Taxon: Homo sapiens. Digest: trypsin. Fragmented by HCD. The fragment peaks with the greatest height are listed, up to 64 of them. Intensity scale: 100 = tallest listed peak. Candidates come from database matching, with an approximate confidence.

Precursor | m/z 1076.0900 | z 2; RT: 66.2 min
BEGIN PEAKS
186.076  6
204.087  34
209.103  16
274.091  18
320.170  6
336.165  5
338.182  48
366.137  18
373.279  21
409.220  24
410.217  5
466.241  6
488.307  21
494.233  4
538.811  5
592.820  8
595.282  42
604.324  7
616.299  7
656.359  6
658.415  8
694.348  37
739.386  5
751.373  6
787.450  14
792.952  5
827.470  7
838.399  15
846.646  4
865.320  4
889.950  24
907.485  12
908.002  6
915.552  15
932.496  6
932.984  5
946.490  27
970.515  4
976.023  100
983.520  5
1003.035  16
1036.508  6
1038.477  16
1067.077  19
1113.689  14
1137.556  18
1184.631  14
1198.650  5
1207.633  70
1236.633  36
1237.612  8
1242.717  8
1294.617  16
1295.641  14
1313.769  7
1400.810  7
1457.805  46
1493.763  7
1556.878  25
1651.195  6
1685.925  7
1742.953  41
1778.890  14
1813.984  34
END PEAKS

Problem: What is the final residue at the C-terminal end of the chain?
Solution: Lysine, symbol K.

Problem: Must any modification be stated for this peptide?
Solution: The answer is no.

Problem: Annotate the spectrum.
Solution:
373.279: y3 +ILK
488.307: y4 +D
658.415: y6 +AV
787.450: y7 +E
915.552: y8 +K
1113.689: y10 +VV
1242.717: y11 +E
1313.769: y12 +A
1400.810: y13 +S
1457.805: y14 +G
1556.878: y15 +V
1685.925: y16 +E
1742.953: y17 +G
1813.984: y18 +A
907.485: y18^2
976.023: y19^2 +H
338.182: b3 +TVH
409.220: b4 +A
466.241: b5 +G
595.282: b6 +E
694.348: b7 +V
751.373: b8 +G
838.399: b9 +S
1038.477: b11 +AE
1137.556: b12 +V
1236.633: b13 +V
1493.763: b15 +KE
1778.890: b18 +AVD
889.950: b18^2
946.490: b19^2 +I
1003.035: b20^2 +L
320.170: b3-H2O
1067.077: p-H2O^2
209.103: int HA

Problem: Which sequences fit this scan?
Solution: TVHAGEVGSAEVVKEAVDILK (prob. 99%)

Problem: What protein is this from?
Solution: Adenosine deaminase (ADA, P00813), residues 212 to 232.

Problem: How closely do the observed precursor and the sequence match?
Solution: Expected m/z 1076.0864; deviation +3.3 ppm.